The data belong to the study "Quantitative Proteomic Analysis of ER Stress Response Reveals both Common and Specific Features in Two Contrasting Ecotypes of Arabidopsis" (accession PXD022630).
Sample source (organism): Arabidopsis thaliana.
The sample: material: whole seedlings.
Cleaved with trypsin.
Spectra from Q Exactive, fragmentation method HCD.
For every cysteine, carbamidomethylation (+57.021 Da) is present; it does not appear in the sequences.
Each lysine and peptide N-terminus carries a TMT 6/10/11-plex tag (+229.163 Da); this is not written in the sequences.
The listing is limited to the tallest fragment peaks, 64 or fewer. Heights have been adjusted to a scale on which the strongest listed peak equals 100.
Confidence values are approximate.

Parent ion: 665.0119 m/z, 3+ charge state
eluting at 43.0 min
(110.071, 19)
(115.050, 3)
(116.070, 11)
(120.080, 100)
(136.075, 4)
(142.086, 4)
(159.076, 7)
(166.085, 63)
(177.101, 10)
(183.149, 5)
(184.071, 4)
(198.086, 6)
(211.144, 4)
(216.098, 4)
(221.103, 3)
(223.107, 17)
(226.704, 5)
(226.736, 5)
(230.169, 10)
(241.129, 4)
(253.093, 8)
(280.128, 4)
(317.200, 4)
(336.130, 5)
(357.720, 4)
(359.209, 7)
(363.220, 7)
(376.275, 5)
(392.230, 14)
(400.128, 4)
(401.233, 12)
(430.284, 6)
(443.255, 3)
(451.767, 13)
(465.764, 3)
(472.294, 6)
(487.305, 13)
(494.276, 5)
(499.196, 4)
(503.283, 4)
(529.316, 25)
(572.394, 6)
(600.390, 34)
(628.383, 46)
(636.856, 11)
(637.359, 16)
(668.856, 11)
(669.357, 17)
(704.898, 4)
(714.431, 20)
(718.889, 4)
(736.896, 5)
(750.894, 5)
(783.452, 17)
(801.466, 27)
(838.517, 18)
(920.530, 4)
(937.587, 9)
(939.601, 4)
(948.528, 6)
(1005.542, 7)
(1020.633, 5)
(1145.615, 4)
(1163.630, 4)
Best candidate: ELGVPIVM[+15.9949]HDYLTGGF
Confidence: very strong, 99%
Alternative assignments: nothing close
PTMs: oxidation on M8
Molecular formula: C89[13C]4H142N19[15N]O26S
Theoretical neutral mass: 1992.0229 Da
Mass error: -4.5 ppm
Cleavages seen: 10 of 15
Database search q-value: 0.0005
Measured neutral mass: 1992.014 Da
Peptide ends: one end was not made by the enzyme
Stretches of unproven order: P5-I6, M8-D10, Y11-T13
Assigned peaks: 166.09 [y1] | 223.11 [y2] | 280.13 [y3] | 359.21 [b1] | 472.29 [b2] | 529.32 [b3] | 628.38 [b4] | 838.52 [b6] | 937.59 [b7] | 668.86 [b10(2+)] | 1020.63 [b8-CH4SO] | 600.39 [a4] | 115.05 [internal-GG] | 159.08 [internal-TG] | 183.15 [internal-PI-CO] | 198.09 [internal-TGG-H2O] | 211.14 [internal-PI] | 216.10 [internal-TGG] | 253.09 [internal-HD] | 400.13 [internal-M[+15.9949]HD] | 499.20 [internal-VM[+15.9949]HD] | 110.07 [imm H] | 120.08 [imm F] | 136.08 [imm Y] | 230.17 [intact tag] | 669.36 [b10(2+)+i]